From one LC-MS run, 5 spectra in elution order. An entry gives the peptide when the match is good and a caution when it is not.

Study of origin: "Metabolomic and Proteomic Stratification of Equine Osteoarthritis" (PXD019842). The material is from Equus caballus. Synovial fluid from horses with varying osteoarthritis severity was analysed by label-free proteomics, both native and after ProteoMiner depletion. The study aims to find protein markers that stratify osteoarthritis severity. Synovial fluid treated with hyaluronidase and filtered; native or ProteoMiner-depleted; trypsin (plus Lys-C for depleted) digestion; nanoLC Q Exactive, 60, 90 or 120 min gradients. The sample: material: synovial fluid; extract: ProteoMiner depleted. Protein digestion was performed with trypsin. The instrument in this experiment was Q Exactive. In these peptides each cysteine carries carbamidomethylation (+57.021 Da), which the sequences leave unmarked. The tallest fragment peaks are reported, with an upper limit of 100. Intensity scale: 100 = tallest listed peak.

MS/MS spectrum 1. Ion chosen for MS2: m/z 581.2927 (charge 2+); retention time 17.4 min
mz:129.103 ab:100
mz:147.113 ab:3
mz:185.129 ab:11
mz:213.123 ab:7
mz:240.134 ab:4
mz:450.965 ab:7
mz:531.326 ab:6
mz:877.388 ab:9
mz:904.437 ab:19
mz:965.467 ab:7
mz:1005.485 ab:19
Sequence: KEEDEQQKK - good
Peak assignments: y1-H2O at 129.103; y7 at 904.437; y4 at 531.326; b2-H2O at 240.134; y1 at 147.113

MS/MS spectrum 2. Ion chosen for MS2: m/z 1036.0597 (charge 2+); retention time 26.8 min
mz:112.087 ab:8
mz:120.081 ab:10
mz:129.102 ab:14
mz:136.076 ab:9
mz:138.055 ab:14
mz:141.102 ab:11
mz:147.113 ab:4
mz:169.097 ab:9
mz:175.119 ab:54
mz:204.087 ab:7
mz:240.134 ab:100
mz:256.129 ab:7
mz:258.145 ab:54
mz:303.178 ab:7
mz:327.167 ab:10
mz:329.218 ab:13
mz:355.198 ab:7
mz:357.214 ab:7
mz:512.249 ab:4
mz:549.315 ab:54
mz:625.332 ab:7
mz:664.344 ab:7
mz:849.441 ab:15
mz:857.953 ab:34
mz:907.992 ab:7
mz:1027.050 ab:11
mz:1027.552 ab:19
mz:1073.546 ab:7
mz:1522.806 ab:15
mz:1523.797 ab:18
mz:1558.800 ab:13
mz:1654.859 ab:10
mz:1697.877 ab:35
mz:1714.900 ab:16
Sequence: GSLVPASAANLQAARDFVQR - good
Peak assignments: b3-H2O at 240.134; y1 at 175.119; y4 at 549.315; b3 at 258.145; y16-NH3 at 1697.877; y16++ at 857.953; prec-NH3++ at 1027.552; b16 isotope at 1523.797; y16 at 1714.900; y16-NH3++ at 849.441; b16 at 1522.806; a4 at 329.218; prec-H2O++ at 1027.050; int PA-CO at 141.102; int PASA at 327.167; imm. F at 120.081; int PA at 169.097; imm. R-NH3 at 112.087; y5 at 664.344; b4 at 357.214; int PAS at 256.129; int VPAS at 355.198; y2 at 303.178; y9-NH3 at 1073.546; int PASAAN at 512.249

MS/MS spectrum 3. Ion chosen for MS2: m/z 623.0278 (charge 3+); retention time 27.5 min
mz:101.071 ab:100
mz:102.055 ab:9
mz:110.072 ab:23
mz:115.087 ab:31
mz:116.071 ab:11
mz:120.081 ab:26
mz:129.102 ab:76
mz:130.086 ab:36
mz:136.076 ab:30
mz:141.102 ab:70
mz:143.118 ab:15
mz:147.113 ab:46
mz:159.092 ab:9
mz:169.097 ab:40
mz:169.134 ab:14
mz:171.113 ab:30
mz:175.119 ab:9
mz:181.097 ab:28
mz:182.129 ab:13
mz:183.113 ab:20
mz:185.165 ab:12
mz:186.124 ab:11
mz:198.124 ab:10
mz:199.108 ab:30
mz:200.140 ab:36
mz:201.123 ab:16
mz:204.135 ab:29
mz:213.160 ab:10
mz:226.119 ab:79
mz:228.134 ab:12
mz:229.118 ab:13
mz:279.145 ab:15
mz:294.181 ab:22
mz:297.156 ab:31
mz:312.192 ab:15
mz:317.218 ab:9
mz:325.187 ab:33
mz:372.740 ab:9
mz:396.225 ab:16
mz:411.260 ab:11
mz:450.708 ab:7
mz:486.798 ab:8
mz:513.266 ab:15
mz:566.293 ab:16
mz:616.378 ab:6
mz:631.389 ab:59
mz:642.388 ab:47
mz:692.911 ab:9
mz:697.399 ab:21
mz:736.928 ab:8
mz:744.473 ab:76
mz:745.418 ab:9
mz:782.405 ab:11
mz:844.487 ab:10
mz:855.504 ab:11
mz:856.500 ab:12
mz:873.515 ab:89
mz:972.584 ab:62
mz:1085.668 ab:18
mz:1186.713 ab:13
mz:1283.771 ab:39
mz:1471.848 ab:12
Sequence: APQVSTPTLVEIGRTLGK - firm
Peak assignments: imm. Q at 101.071; y8 at 873.515; int PQ at 226.119; y7 at 744.473; y1-H2O at 129.102; a2 at 141.102; y9 at 972.584; y6 at 631.389; y12++ at 642.388; y1 at 147.113; b2 at 169.097; y12 at 1283.771; int QV-CO at 200.140; y1-NH3 at 130.086; int PQV at 325.187; b3 at 297.156; int TP at 199.108; int IG at 171.113; y2 at 204.135; int TP-H2O at 181.097; int PTL-H2O at 294.181; y10 at 1085.668; b4 at 396.225; b6-H2O at 566.293; y4-NH3++ at 201.123; int PQVST at 513.266; int PTL at 312.192; int IG-CO at 143.118; b3-H2O at 279.145; int VE at 229.118; y11 at 1186.713; int QV at 228.134; y14 at 1471.848; int LV-CO at 185.165; y8-H2O isotope at 856.500; y8-H2O at 855.504; int PTLV at 411.260; y2-H2O at 186.124; b8 at 782.405; int PQ-CO at 198.124; int LV at 213.160; y13++ at 692.911; y7++ at 372.740; y3 at 317.218; imm. E at 102.055; y9++ at 486.798

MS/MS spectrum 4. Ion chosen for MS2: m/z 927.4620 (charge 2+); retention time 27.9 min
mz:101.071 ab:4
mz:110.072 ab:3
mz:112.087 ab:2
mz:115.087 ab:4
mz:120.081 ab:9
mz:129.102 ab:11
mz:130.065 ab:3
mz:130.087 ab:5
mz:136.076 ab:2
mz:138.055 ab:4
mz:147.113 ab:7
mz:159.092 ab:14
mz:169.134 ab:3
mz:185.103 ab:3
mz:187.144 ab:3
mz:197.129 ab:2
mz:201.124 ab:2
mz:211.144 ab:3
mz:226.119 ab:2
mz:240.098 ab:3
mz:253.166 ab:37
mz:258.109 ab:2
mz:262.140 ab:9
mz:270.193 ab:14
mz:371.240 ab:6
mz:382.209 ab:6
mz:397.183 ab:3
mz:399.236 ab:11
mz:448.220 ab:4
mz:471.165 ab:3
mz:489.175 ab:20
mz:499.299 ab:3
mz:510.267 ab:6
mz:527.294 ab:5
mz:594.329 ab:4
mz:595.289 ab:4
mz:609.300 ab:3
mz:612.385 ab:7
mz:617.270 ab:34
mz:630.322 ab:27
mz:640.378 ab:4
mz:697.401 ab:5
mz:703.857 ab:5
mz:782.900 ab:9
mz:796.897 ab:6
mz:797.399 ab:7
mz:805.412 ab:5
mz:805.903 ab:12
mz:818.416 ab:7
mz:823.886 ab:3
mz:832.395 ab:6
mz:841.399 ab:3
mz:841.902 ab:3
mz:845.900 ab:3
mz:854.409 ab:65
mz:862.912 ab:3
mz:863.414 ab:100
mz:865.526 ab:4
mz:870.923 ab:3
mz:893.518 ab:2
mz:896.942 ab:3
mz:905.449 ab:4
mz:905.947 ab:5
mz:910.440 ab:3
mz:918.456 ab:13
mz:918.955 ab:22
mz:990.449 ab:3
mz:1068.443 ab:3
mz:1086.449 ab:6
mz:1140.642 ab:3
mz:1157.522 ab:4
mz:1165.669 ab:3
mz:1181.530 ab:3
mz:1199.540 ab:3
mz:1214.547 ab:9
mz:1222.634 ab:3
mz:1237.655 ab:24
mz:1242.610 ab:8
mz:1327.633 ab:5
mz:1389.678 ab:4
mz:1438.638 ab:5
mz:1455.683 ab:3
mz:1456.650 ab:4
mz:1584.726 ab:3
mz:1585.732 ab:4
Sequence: none found

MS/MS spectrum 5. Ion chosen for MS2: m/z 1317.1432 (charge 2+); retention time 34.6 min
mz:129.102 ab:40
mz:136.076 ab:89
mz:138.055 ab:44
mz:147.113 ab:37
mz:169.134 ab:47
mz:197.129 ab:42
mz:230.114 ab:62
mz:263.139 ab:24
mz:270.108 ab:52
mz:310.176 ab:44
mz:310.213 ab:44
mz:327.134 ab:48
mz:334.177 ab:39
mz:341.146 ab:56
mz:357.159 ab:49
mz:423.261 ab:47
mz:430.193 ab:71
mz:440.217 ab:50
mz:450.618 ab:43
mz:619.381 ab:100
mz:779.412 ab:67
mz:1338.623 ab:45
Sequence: AESAAVYYLVLDVEESDCPVLYK - good
Peak assignments: y5 at 619.381; imm. Y at 136.076; b5 at 430.193; y6 at 779.412; int SAA at 230.114; b4-H2O at 341.146; b3-H2O at 270.108; int YYL at 440.217; int CPV at 357.159; int YY at 327.134; y3 at 423.261; int PV-CO at 169.134; y11 at 1338.623; int PVL at 310.213; y2 at 310.176; int PV at 197.129; y1-H2O at 129.102; int AVY at 334.177; y1 at 147.113; int VY at 263.139